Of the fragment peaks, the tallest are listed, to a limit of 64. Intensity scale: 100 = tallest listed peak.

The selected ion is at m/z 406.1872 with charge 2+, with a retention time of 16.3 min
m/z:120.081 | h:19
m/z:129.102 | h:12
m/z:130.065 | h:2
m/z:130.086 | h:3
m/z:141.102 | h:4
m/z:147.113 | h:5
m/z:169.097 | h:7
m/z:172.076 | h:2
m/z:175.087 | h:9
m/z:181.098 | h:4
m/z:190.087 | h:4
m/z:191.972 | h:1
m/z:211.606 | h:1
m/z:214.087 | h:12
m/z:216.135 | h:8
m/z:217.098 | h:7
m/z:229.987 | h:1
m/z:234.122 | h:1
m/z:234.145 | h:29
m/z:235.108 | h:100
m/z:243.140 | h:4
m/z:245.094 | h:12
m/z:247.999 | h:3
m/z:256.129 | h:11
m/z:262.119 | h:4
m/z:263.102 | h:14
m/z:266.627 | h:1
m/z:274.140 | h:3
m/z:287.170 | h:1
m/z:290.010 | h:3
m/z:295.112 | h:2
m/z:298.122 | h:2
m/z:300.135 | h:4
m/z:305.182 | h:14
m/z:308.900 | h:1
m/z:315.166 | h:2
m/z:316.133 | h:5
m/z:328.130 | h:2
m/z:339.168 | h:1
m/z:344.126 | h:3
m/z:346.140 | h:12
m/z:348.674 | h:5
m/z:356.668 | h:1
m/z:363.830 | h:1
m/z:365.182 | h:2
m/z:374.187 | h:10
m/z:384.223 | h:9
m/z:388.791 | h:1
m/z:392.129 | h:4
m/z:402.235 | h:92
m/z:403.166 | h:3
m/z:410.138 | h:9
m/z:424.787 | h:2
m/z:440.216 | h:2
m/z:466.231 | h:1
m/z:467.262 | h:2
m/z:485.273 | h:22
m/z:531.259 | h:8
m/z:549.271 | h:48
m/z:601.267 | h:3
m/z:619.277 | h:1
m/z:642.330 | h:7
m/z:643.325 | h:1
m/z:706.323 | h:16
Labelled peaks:
m/z 147.113: y1
m/z 234.145: y2
m/z 305.182: y3
m/z 402.235: y4
m/z 549.271: y5
m/z 348.674: y6 2+
m/z 263.102: b2
m/z 410.138: b3
m/z 129.102: y1-H2O
m/z 130.086: y1-NH3
m/z 216.135: y2-H2O
m/z 287.170: y3-H2O
m/z 384.223: y4-H2O
m/z 485.273: y5-CH4SO
m/z 531.259: y5-H2O
m/z 266.627: y5-NH3 2+
m/z 245.094: b2-H2O
m/z 346.140: b3-CH4SO
m/z 392.129: b3-H2O
m/z 235.108: a2
m/z 374.187: p-CH4SO 2+
m/z 141.102: int. PA-CO
m/z 169.097: int. PA
m/z 256.129: int. PAS
m/z 295.112: int. FM(ox)
m/z 316.133: int. M(ox)PA
m/z 403.166: int. M(ox)PAS
m/z 120.081: F immonium
Best match: DFM(ox)PASK
Reliability: 99%
PTMs: oxidation on M3; Formula: C35H54N8O12S; Bond coverage: 6 of 6; From protein: Telomerase-binding protein EST1A (SMG6, Q86US8); Position in protein: 1370-1376; Taxon: Homo sapiens; Observed mass: 810.360 Da; Order not shown by the fragments: none

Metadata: Derived from Homo sapiens. Digestion protease: trypsin. Peptide fragmentation: HCD.